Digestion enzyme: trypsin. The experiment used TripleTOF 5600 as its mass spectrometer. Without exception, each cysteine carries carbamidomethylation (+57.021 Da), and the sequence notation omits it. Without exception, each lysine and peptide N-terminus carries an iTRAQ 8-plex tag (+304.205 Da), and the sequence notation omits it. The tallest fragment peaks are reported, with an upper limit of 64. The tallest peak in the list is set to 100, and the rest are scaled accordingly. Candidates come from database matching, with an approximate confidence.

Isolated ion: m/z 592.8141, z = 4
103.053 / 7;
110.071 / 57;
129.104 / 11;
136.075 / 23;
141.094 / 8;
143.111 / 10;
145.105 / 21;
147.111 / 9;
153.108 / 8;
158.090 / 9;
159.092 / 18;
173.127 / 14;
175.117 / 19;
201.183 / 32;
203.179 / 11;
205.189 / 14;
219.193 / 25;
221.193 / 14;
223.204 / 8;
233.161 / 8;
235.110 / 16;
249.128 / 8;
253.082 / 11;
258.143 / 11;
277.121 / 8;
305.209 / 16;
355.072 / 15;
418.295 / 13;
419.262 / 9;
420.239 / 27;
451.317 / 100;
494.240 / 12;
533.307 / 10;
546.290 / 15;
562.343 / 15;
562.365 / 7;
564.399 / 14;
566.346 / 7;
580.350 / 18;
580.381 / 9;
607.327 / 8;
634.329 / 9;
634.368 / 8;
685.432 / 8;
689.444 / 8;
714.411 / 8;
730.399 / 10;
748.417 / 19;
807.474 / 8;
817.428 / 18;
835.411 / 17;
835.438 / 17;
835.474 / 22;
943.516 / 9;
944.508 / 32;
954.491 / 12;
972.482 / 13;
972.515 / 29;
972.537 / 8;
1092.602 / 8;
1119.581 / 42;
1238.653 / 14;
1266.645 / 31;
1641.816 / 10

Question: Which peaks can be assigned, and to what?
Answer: 110.071 = Imm-H, 305.209 = intact tag, 420.239 = b1, 451.317 = y1, 562.343 = y2-H2O, 580.350 = y2, 634.368 = b3, 730.399 = b4-H2O, 748.417 = b4, 817.428 = b5-H2O, 835.438 = b5, 944.508 = a6, 954.491 = b6-H2O, 972.482 = y5-NH3, 972.515 = b6, 1119.581 = b7, 1266.645 = b8, 1641.816 = b11

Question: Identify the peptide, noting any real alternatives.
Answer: DLTNSHFFLFDFEK
Chance of being right: 99%

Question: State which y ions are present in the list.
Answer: y1 and y2.

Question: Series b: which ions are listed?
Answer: b1, b3, b4, b5, b6, b7, b8 and b11.